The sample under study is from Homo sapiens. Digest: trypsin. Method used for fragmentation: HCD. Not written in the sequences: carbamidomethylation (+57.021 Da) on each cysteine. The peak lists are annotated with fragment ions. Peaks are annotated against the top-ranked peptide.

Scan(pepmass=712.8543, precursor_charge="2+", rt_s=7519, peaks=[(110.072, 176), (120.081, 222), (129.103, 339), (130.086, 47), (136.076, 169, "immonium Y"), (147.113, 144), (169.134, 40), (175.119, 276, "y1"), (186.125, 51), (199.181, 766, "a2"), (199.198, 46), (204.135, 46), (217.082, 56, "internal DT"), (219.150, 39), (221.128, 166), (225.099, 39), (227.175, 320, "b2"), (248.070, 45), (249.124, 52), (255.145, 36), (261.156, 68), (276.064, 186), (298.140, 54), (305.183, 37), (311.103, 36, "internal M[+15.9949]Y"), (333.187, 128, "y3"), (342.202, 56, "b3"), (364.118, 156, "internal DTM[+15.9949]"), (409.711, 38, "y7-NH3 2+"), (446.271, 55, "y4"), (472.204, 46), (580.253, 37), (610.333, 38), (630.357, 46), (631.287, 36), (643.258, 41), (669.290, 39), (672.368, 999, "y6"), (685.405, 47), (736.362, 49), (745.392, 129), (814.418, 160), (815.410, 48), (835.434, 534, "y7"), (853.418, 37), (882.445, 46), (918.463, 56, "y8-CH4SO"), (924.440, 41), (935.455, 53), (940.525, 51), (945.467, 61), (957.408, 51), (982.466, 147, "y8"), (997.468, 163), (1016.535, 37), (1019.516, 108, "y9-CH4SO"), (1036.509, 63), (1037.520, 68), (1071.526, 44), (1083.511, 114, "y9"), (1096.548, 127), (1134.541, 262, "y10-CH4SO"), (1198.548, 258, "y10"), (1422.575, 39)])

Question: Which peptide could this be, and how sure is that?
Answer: ILDTM[+15.9949]YPELSAR
Posterior probability: 90%
Lower-ranked matches: -

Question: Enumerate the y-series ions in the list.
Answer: y1, y3, y4, y6, y7, y8, y9 and y10.

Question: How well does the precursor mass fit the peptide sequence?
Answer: We calculate m/z 712.8581, so the error is -5.4 ppm.